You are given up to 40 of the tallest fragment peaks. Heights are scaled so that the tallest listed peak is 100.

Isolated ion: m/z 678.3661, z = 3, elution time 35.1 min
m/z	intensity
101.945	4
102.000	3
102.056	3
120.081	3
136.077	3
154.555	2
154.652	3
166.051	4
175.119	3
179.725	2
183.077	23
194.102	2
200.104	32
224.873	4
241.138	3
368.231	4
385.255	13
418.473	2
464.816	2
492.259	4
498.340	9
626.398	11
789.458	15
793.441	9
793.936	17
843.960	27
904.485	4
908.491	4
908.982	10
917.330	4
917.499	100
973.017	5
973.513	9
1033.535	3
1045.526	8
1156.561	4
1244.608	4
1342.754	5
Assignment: AQFTSRPVIEDYQLPLR (high)
Mass error: +1.1 ppm
Matched intensity: 82%
Backbone bonds with an ion: 11 of 16
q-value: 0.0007
From protein: HAT C-terminal dimerisation domain-containing protein (ANN_21417, A0ABQ8SF93)
Location: 124-140
Protein's organism: Periplaneta americana
Measured neutral mass: 2032.076 Da
Order not shown by the fragments: A1-Q2, S5-R6, P7-I9, P15-L16
Fragment ions: 102.056 -> immonium E, 120.081 -> immonium F, 136.077 -> immonium Y, 175.119 -> y1, 183.077 -> b2-NH3, 200.104 -> b2, 368.231 -> y3-NH3, 385.255 -> y3, 492.259 -> internal FTSR, 498.340 -> y4, 626.398 -> y5, 789.458 -> y6, 793.441 -> y13(2+), 843.960 -> y14(2+), 904.485 -> y7, 908.491 -> y15-H2O(2+), 908.982 -> y15-NH3(2+), 917.499 -> y15(2+), 973.017 -> y16-NH3(2+), 973.513 -> y16-NH3(2+) 13C, 1033.535 -> y8, 1244.608 -> b11, 1342.754 -> y11

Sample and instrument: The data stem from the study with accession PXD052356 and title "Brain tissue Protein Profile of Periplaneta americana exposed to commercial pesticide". This one is from Periplaneta americana. Conditions of this sample: material: brain tissue; treatment: commercial pesticide (Laxman Rekha). Protease for the digest: trypsin. Spectra were recorded on Q Exactive using HCD fragmentation.